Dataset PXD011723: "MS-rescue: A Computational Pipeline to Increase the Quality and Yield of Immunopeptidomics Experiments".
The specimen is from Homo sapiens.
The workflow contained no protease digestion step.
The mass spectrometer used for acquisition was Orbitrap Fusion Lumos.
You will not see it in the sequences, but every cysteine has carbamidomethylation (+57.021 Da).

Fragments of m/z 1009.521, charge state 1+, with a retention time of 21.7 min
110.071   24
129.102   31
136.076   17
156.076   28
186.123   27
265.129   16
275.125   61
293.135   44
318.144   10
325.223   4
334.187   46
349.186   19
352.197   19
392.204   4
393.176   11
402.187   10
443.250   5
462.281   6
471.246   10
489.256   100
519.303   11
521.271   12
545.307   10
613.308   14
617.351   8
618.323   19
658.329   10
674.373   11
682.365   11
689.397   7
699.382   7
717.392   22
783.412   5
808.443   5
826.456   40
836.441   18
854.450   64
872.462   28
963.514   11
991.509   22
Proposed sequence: ATYGKPVHH (very strong, 99%)
Calculated monoisotopic mass: 1008.5141 Da | Cleavages seen: 6 of 8 | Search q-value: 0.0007 | Protein: Large ribosomal subunit protein eL15 (RPL15, P61313) | Protein's organism: Homo sapiens | Neutral mass: 1008.514 Da | Residues the ladder does not order: A1-Y3
Peak labels:
| m/z | ion |
|---|---|
| 110.071 | imm H |
| 136.076 | imm Y |
| 156.076 | y1 |
| 186.123 | internal GK |
| 275.125 | y2-H2O |
| 293.135 | y2 |
| 325.223 | internal KPV |
| 334.187 | internal PVH |
| 349.186 | internal YGK |
| 392.204 | y3 |
| 393.176 | b4 |
| 462.281 | internal KPVH |
| 471.246 | y4-H2O |
| 489.256 | y4 |
| 521.271 | b5 |
| 617.351 | y5 |
| 618.323 | b6 |
| 674.373 | y6 |
| 689.397 | a7 |
| 699.382 | b7-H2O |
| 717.392 | b7 |
| 826.456 | a8 |
| 836.441 | b8-H2O |
| 854.450 | b8 |
| 991.509 | prec-H2O |